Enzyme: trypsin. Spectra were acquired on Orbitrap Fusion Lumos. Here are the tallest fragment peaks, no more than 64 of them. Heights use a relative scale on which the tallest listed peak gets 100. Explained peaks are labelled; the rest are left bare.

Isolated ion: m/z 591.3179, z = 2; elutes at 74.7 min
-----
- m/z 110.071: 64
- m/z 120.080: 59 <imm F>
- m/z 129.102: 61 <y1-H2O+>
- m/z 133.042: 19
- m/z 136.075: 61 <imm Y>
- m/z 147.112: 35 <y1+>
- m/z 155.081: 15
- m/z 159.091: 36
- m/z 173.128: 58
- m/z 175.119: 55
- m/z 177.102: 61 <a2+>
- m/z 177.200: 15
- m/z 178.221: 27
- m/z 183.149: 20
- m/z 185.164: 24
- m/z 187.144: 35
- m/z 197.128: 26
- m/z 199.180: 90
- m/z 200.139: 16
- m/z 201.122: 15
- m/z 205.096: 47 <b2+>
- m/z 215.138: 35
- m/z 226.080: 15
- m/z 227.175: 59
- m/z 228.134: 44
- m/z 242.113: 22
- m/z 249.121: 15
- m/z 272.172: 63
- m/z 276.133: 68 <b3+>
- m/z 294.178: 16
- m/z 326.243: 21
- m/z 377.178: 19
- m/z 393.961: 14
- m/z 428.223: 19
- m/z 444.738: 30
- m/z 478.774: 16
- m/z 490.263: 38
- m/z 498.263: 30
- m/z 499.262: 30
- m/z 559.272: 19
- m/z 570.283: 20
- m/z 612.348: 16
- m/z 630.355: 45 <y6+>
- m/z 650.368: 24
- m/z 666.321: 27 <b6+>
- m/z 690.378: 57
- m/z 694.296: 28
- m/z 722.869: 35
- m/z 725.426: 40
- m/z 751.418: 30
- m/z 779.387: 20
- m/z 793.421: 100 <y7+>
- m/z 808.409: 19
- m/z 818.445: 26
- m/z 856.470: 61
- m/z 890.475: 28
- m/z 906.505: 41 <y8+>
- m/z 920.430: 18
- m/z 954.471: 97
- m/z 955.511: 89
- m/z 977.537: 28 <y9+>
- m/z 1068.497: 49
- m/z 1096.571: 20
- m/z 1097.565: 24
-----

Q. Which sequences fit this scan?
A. GFALYNAANLK
Assignment confidence: confident
Apparently also in the isolation window: KSPQELLC(cam)GASLISDR, charge 3, m/z 591.98; its peaks: 175.119 y1+ | 377.178 y3+ | 490.263 y4+ | 570.283 b5+ | 690.378 y6+